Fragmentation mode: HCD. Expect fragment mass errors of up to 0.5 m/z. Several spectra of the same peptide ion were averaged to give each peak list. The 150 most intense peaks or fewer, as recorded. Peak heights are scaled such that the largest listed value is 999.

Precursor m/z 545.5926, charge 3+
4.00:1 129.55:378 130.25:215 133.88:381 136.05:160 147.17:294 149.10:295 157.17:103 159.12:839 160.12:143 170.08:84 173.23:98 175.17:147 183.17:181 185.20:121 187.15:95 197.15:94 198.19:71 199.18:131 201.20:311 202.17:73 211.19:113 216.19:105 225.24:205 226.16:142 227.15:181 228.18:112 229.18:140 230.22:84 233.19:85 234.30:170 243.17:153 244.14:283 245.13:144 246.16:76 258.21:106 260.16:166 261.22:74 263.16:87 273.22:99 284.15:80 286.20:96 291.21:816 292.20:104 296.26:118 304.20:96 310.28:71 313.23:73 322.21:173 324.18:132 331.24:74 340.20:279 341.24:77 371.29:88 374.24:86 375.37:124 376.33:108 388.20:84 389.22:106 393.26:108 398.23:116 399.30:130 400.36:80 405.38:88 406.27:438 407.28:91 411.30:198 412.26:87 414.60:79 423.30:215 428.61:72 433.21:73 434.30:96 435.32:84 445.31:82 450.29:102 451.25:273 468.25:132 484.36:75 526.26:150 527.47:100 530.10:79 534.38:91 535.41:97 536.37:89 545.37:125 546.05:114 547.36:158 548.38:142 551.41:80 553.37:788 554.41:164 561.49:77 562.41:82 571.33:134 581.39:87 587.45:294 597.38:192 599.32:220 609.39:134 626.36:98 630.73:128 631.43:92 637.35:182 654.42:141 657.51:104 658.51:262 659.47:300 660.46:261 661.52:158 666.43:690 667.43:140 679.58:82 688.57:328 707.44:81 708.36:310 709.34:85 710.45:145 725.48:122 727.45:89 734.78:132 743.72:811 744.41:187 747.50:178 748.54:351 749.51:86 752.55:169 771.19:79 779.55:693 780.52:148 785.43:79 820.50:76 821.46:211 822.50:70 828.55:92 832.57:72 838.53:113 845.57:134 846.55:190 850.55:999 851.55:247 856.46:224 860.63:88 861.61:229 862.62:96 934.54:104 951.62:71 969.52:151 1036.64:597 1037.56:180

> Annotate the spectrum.
y8+ 850.55 | Imm-W 159.12 | y3+ 291.21 | y5+ 553.37 | y7+ 779.55 | y6+ 666.43 | y9+ 1036.64 | y4+ 406.27 | y12++ 688.57 | y1+ 147.17 | y10++ 587.45 | y8+ M+1 851.55 | b7+ 856.46 | b5+ 599.32 | y9+ M+1 1037.56 | y2+ 234.30 | y13++ 752.55 | b2+ 260.16 | y5+ M+1 554.41 | b2-NH3+ 243.17 | b8+ 969.52 | y7+ M+1 780.52 | y6+ M+1 667.43 | b6++ 393.26 | y4-NH3+ 389.22 | y2-H2O+ 216.19 | y3-H2O+ 273.22 | y4+ M+1 407.28 | b6+ 785.43 | y8-H2O+ 832.57 | b7++ 428.61

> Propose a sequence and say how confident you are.
* MQDSHWALLFDGSK: 99%

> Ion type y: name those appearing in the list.
y1, y2, y3, y4, y5, y6, y7, y8, y9, y10, y12 and y13.

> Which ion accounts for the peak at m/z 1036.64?
The ion y9+ gives the peak at m/z 1036.64; it corresponds to the last 9 residues (WALLFDGSK), charge 1+.